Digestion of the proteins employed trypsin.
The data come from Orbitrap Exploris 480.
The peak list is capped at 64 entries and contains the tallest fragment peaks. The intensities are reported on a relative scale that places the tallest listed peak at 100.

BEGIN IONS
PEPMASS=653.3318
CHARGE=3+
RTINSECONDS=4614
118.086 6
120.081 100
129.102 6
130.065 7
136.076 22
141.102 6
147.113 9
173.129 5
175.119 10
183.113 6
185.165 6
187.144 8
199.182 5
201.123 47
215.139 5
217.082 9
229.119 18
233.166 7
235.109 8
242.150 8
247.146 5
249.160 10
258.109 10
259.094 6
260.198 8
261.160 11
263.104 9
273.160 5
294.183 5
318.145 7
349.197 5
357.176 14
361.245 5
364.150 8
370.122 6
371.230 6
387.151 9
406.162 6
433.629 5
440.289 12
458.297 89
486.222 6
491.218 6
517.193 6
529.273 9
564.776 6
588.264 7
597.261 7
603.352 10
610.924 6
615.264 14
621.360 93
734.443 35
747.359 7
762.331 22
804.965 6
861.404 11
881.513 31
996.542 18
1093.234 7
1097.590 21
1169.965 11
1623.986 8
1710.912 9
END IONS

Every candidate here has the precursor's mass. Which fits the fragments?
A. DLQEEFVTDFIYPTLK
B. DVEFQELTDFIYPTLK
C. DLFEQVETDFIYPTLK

Answer A: DLQEEFVTDFIYPTLK.

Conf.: firm
Marked peaks: 147.113 [y1 +K], 260.198 [y2 +L], 361.245 [y3 +T], 458.297 [y4 +P], 621.360 [y5 +Y], 734.443 [y6 +I], 881.513 [y7 +F], 996.542 [y8 +D], 1097.590 [y9 +T], 229.119 [b2 +DL], 357.176 [b3 +Q], 486.222 [b4 +E], 615.264 [b5 +E], 762.331 [b6 +F], 861.404 [b7 +V], 129.102 [y1-H2O], 440.289 [y4-H2O], 603.352 [y5-H2O], 201.123 [a2], 187.144 [int. TL-CO], 215.139 [int. TL], 217.082 [int. TD], 233.166 [int. FI-CO], 235.109 [int. DF-CO], 242.150 [int. LQ], 247.146 [int. FV], 258.109 [int. QE], 259.094 [int. EE], 261.160 [int. FI], 263.104 [int. DF], 364.150 [int. TDF], 387.151 [int. QEE], 406.162 [int. EEF], 120.081 [imm(F)], 136.076 [imm(Y)]